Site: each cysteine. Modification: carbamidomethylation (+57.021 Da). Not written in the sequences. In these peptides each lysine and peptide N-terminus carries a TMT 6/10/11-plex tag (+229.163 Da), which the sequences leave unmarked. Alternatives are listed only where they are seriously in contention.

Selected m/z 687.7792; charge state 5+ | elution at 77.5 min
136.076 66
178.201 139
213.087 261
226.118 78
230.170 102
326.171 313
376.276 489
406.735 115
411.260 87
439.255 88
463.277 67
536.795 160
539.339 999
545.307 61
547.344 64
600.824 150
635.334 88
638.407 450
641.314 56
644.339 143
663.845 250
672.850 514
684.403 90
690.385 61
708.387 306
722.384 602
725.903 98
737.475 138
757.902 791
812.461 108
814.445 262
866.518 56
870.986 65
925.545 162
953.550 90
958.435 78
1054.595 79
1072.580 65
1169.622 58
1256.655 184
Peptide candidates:
1) GLFHGAIM[Oxidation]QSGVALLPDLISDTSEVVYK, probability 0.99
PTMs: oxidation on M8 | Intensity explained: 89% | Bonds covered: 21 of 27 | Observed mass: 3433.860 Da
Peak labels: 539.339 y2, 757.902 b13++, 722.384 b12++, 672.850 b11++, 376.276 y1, 638.407 y3, 326.171 int LPD, 814.445 b14++, 213.087 int PD, 663.845 b11-H2O++, 1256.655 y9, 925.545 b7, 536.795 b8++, 600.824 b9++, 644.339 b10++, 737.475 y4, 406.735 b6++, 812.461 b6, 230.170 whole tag, 684.403 b4, 953.550 y6, 439.255 int LLPD, 635.334 b10-H2O++, 1054.595 y7, 463.277 b7++, 136.076 imm(Y), 1072.580 b8, 870.986 b15++, 547.344 b3, 1169.622 y8, 866.518 y5, 641.314 int PDLISD

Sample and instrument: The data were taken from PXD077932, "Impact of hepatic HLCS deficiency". Taxon: Mus musculus. Sample details: run type: fraction series; material: liver; genotype: Hlcs floxed; time: 24 h fasted; tmt mix: eGFP-injected control and iCre-injected Hlcs liver knockout; fraction: 11. Proteolysis: trypsin. Which instrument and fragmentation? Orbitrap Fusion Lumos and HCD.